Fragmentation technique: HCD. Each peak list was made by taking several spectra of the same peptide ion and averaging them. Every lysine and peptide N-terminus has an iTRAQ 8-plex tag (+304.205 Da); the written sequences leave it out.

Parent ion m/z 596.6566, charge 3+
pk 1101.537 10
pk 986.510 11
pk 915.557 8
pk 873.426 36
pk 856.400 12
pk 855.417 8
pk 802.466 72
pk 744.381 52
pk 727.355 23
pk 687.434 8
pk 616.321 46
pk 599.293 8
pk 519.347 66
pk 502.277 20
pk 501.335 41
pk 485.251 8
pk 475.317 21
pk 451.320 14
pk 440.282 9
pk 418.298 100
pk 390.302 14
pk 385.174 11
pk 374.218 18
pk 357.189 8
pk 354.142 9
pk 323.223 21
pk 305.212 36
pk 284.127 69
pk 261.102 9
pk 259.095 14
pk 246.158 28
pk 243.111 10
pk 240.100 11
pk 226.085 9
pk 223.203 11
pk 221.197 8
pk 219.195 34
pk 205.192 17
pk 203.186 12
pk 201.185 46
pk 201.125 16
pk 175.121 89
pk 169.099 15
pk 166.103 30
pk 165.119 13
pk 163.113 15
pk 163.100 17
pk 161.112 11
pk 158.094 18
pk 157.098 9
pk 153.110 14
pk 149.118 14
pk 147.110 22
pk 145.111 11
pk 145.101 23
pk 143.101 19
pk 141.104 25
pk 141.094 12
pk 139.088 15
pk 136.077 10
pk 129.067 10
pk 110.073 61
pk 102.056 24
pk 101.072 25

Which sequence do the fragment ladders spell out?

Precursor neutral mass is 1786.948 Da (m/z 596.6566, charge state 3+).

y-ion series, C-terminus onward, starting at 19.018 (water plus a proton):
y1 175.121: +156.103 = R
y2 246.158: +71.037 = A
y3 374.218: +128.060 = Q
y4 502.277: +128.059 = Q
y5 616.321: +114.044 = N
y6 744.381: +128.060 = Q
y7 873.426: +129.045 = E
y8 986.510: +113.084 = L/I
y9 1101.537: +115.027 = D
Delta mass, final y ion to intact peptide (MH+): 686.42 = unidentified residues

b series from the N-terminal end, starting value H+ (1.007):
b1 418.298: +417.291 = L/I with the terminal +304.21
b2 519.347: +101.049 = T
b4 687.434: +168.087 = tentatively A + P, order unknown
b5 802.466: +115.032 = D
b6 915.557: +113.091 = L/I

What the steps support is LT[168.087 Da]DLEQNQQAR; they leave the rest open. I and L are not distinguished.

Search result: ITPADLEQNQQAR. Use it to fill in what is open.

PA weighs 168.090, for the gap of 168.087.
Its calculated mass is 1786.948 Da, and the precursor gives 1786.948.

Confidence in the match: confident
Matched peaks: 418.298 b1, 175.121 y1, 802.466 b5, 284.127 int(PAD), 519.347 b2, 744.381 y6, 616.321 y5, 501.335 b2-H2O, 305.212 whole tag, 873.426 y7, 246.158 y2, 141.104 int(PA-CO), 101.072 imm(Q), 102.056 imm(E), 727.355 y6-NH3, 502.277 y4, 374.218 y3, 158.094 y1-NH3, 169.099 int(PA), 390.302 a1, 856.400 y7-NH3, 986.510 y8, 385.174 int(TPAD), 243.111 int(QN), 1101.537 y9, 357.189 y3-NH3, 599.293 y5-NH3, 915.557 b6, 855.417 y7-H2O, 485.251 y4-NH3, 687.434 b4